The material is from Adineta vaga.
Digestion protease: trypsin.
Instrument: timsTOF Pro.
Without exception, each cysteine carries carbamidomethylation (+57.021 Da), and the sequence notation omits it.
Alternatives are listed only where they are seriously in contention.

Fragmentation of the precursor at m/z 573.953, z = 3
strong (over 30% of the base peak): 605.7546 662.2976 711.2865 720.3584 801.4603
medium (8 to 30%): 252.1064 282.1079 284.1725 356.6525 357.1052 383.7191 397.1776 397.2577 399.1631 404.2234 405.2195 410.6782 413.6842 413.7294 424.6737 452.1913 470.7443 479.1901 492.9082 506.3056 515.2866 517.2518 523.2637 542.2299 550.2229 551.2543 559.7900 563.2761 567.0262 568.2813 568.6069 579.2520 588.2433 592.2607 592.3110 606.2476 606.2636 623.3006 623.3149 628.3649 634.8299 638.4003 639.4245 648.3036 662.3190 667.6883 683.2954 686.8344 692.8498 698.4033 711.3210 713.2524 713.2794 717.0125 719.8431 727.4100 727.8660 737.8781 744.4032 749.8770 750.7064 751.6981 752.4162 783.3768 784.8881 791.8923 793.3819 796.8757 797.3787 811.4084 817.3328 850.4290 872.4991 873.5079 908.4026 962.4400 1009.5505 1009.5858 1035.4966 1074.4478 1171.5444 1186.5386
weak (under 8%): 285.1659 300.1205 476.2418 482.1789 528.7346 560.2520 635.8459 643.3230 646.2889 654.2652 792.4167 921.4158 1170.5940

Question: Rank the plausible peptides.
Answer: HQADVCHAYQILHK
Chance of being right: 0.99

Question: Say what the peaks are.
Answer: 284.1725 y2, 397.2577 y3, 424.6737 b7^2, 452.1913 b4, 523.2637 a5, 551.2543 b5, 568.2813 precursor-NH3^3, 605.7546 b10^2, 634.8299 y10^2, 638.4003 y5, 662.2976 b11^2, 683.2954 a6, 711.2865 b6, 727.8660 y12^2, 783.3768 y13-NH3^2, 791.8923 y13^2, 801.4603 y6, 872.4991 y7, 1009.5505 y8

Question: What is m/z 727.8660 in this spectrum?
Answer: At m/z 727.8660: y12^2, corresponding to the last 12 residues (ADVCHAYQILHK), charge 2+.